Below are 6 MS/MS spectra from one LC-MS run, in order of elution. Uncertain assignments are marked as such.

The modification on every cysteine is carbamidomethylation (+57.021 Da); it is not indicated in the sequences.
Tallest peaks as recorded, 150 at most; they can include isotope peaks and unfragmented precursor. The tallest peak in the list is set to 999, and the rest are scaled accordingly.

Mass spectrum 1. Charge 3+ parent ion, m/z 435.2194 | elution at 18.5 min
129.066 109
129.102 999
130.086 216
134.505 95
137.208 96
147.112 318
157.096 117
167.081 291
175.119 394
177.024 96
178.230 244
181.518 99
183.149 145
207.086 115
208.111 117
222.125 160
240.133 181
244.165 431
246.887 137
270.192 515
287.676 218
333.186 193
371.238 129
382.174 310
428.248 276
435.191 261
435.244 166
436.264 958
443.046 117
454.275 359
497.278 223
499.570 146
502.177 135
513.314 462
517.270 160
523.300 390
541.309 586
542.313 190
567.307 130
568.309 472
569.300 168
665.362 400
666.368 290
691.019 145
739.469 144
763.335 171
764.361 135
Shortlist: {"RLPSSPAS(+79.97)PSPK": "98%"}
Mods: phosphorylation on S8; Residues the ladder does not order: R1-L2, P3-S4, P6-S8, P9-S10
Fragment annotation:
  129.102 y1-H2O+
  130.086 y1-NH3+
  147.112 y1+
  157.096 y3-H2O++
  175.119 b3-H2O++
  244.165 y2+
  270.192 b2+
  333.186 y7-H3PO4++
  382.174 y7++
  428.248 y4+
  454.275 b4+
  513.314 a5+
  523.300 b5-H2O+
  541.309 b5+
  542.313 b5+ M+1
  568.309 y6-H3PO4+
  665.362 y7-H3PO4+
  666.368 y7-H3PO4+ M+1
  763.335 y7+

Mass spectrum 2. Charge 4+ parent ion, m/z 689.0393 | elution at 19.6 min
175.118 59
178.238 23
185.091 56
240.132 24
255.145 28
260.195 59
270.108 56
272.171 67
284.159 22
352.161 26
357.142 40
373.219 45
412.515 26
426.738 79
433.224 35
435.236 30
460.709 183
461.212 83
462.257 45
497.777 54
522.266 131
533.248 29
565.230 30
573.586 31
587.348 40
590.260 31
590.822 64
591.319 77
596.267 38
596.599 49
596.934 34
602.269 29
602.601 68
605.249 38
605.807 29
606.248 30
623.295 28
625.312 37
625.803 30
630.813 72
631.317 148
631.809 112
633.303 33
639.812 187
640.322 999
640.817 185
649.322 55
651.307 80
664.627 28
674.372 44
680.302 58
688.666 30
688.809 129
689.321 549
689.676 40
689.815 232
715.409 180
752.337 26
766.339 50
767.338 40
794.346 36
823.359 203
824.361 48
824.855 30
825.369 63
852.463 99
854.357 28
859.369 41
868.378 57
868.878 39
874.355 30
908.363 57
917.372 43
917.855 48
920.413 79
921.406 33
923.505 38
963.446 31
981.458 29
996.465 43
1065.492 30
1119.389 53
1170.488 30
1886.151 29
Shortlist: {"VDHKDVGTEPRSDDDS(+79.97)PGDESYPR": "55%", "VDHKDVGTEPRS(+79.97)DDDSPGDESYPR": "30%"}
Fragment annotation, taking the likeliest candidate:
  175.118 y1+
  255.145 y2-NH3+
  270.108 PGD internal
  272.171 y2+
  352.161 b3+
  435.236 y3+
  460.709 y8++
  461.212 y8++ M+1
  522.266 y4+
  633.303 y5-H2O+
  651.307 y5+
  766.339 y6+
  767.338 y6+ M+1
  823.359 y7+
  824.361 y7+ M+1
  868.378 b16-H3PO4++
  868.878 b16-H3PO4++ M+1
  908.363 b16-H2O++
  917.372 b16++
  920.413 y8+
  963.446 b9-H2O+
  981.458 b9+

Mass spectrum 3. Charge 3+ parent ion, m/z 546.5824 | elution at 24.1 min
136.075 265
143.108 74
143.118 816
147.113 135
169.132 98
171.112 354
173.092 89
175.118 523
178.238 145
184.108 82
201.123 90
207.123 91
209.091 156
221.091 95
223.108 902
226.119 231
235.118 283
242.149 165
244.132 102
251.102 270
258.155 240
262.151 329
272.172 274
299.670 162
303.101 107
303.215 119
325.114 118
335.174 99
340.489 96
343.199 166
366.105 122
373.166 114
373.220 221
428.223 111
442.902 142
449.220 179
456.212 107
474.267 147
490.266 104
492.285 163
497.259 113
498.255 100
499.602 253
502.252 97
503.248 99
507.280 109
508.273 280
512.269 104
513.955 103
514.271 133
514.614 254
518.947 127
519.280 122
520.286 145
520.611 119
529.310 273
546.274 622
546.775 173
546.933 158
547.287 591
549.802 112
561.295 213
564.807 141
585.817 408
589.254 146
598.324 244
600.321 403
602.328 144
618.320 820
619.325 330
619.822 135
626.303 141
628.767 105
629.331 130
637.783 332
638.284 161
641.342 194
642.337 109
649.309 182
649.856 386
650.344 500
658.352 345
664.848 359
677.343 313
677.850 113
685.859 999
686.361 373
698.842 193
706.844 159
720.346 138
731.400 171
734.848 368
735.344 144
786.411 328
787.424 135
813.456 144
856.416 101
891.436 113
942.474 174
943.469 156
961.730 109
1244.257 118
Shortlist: {"SYIPHSS(+79.97)PSQTPTR": "90%", "SYIPHS(+79.97)SPSQTPTR": "5%"}
Mods: phosphorylation on S7; Residues the ladder does not order: S1-Y2, H5-S7, P8-S9, P12-T13
Fragment annotation, taking the likeliest candidate:
  136.075 imm(Y)
  175.118 y1+
  223.108 a2+
  251.102 b2+
  258.155 y2-H2O+
  373.220 y3+
  428.223 y8-H3PO4++
  474.267 y4+
  589.254 y10++
  602.328 y5+
  637.783 y11++
  638.284 y11++ M+1
  786.411 y7+
  942.474 y9-H3PO4+
  943.469 y9-H3PO4+ M+1

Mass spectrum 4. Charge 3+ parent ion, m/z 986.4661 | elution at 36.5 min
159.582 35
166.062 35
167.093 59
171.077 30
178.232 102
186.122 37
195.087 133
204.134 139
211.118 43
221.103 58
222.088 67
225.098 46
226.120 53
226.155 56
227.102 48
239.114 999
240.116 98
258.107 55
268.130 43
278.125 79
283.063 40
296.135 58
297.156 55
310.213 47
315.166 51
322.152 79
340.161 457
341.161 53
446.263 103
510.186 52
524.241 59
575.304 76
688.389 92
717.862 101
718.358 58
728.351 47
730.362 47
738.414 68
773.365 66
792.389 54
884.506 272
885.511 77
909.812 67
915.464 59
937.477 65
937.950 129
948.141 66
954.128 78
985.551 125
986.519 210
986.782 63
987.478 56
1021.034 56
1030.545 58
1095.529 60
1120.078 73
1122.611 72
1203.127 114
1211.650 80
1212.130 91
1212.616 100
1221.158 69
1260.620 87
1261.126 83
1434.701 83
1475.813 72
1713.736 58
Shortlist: {"THTPSPTS(+79.97)PKSNS(+79.97)PQKHTPVLELEGK": "35%", "THTPSPTSPKS(+79.97)NS(+79.97)PQKHTPVLELEGK": "15%", "THTPSPTS(+79.97)PKS(+79.97)NSPQKHTPVLELEGK": "10%", "THTPSPT(+79.97)SPKSNS(+79.97)PQKHTPVLELEGK": "10%"}
Fragment annotation, taking the likeliest candidate:
  167.093 y3++
  186.122 y2-H2O+
  204.134 y2+
  211.118 a2+
  221.103 b2-H2O+
  226.120 PQ internal
  226.155 PK internal
  239.114 b2+
  240.116 b2+ M+1
  310.213 PVL internal
  315.166 y3-H2O+
  322.152 b3-H2O+
  340.161 b3+
  446.263 y4+
  524.241 b5+
  575.304 y5+
  688.389 y6+
  738.414 y13++
  884.506 y8+
  885.511 y8+ M+1
  1122.611 y10+
  1260.620 y23-H3PO4++
  1261.126 y23-H3PO4++ M+1
  1475.813 y13+

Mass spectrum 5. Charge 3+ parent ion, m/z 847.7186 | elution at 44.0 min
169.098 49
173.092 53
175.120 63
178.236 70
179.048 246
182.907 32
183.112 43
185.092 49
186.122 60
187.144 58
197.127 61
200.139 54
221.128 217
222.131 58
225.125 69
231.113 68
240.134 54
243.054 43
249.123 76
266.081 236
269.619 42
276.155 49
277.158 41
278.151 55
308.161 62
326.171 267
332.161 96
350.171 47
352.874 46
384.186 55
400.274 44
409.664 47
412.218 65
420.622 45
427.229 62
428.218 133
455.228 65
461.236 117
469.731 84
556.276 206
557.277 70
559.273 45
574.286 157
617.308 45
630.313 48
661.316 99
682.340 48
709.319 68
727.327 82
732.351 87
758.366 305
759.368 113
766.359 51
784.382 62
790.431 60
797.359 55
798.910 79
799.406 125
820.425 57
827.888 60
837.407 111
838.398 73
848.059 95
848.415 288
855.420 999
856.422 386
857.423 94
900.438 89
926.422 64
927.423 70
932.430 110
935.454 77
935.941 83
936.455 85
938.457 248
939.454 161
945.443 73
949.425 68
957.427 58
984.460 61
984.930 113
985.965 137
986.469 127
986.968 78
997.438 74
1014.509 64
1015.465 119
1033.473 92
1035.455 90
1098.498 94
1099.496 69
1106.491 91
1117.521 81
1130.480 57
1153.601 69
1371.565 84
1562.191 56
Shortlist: {"(-17.03)-QLTFTAEDSGKESKT(+79.97)PPAEGQEK": "90%", "(-17.03)-QLTFTAEDSGKES(+79.97)KTPPAEGQEK": "5%"}
Mods: cyclisation to pyroglutamate on the N-terminus and phosphorylation on T15; Residues the ladder does not order: Q1-L2, F4-T5, A6-T15, A18-E19, G20-Q21, E22-K23
Fragment annotation, taking the likeliest candidate:
  169.098 PA internal
  173.092 TA internal
  186.122 GK internal
  197.127 a2+
  221.128 TF-CO internal
  222.131 TF-CO internal M+1
  225.125 b2+
  231.113 TF-H2O internal
  249.123 TF internal
  276.155 y2+
  308.161 b3-H2O+
  326.171 b3+
  332.161 TFT-H2O internal
  350.171 TFT internal
  428.218 y8++
  455.228 b4-H2O+
  461.236 y4+
  469.731 y9-H3PO4++
  556.276 b5-H2O+
  557.277 b5-H2O+ M+1
  574.286 b5+
  661.316 y6+
  758.366 y7+
  759.368 y7+ M+1
  837.407 y8-H2O+
  838.398 y8-NH3+
  855.420 y8+
  856.422 y8+ M+1
  857.423 y8+ M+2
  938.457 y9-H3PO4+
  939.454 y9-H3PO4+ M+1
  985.965 y19-H3PO4++
  986.469 y19-H3PO4++ M+1
  986.968 y19-H3PO4++ M+2

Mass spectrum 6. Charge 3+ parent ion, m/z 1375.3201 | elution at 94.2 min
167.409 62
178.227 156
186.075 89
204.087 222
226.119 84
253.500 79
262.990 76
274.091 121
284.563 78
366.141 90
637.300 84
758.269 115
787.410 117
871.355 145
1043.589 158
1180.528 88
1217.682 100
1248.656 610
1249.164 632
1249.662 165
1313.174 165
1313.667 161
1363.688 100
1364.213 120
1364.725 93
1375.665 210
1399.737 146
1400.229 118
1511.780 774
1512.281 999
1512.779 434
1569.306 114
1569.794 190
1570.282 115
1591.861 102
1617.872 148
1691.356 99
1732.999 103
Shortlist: {"S(+79.97)SQGSSMEIDPQATEPGQLRPDDSLTVSSPFAAAIAGAVR": "15%", "SSQGS(+79.97)SMEIDPQATEPGQLRPDDSLTVSSPFAAAIAGAVR": "15%", "SSQGSS(+79.97)MEIDPQATEPGQLRPDDSLTVSSPFAAAIAGAVR": "15%", "SS(+79.97)QGSSMEIDPQATEPGQLRPDDSLTVSSPFAAAIAGAVR": "15%"}
Fragment annotation, taking the likeliest candidate:
  1043.589 y11+
  1217.682 y13+
  1248.656 y25++
  1249.164 y25++ M+1
  1249.662 y25++ M+2
  1313.174 y26++
  1313.667 y26++ M+1
  1363.688 y27++
  1399.737 y15-H2O+
  1511.780 y30++
  1512.281 y30++ M+1
  1512.779 y30++ M+2
  1569.306 y31++
  1569.794 y31++ M+1
  1570.282 y31++ M+2
  1617.872 y17+

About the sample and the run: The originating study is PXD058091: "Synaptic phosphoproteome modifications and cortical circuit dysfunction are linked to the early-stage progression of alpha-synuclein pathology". The biological source of the sample is Mus musculus. Experimental condition: strain: C57; material: sensorimotor cortex homogenate; treatment: alpha-synuclein preformed fibrils; time: 3 months post-injection; extract: phosphopeptide enrichment (PolyMAC). Protease used: trypsin. Spectra were recorded on Orbitrap Fusion Lumos using HCD fragmentation.